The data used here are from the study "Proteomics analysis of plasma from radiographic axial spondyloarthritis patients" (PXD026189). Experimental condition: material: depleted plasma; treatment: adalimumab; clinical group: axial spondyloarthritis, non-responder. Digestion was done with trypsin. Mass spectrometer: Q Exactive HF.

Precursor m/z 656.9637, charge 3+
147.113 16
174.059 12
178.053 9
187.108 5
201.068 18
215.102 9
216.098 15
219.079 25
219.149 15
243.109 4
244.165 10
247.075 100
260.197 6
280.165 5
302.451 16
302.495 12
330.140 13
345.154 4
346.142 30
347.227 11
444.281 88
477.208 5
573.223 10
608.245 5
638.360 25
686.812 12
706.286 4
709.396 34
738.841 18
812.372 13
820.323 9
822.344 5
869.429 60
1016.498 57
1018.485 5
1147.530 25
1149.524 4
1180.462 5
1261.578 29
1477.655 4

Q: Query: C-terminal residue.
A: Residue: lysine (K).

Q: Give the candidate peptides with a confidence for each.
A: MDVFSQNMFC[Carbamidomethyl]AGHPSLK
How sure: 99%

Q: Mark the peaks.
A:
147.113	y1
260.197	y2
347.227	y3
444.281	y4
638.360	y6
709.396	y7
869.429	y8
1016.498	y9
1147.530	y10
1261.578	y11
738.841	y13++
812.372	y14++
247.075	b2
346.142	b3
822.344	b7
686.812	y12-NH3++
219.079	a2
187.108	internal-DV-CO
215.102	internal-DV
216.098	internal-SQ
243.109	internal-QN
330.140	internal-SQN
477.208	internal-FSQN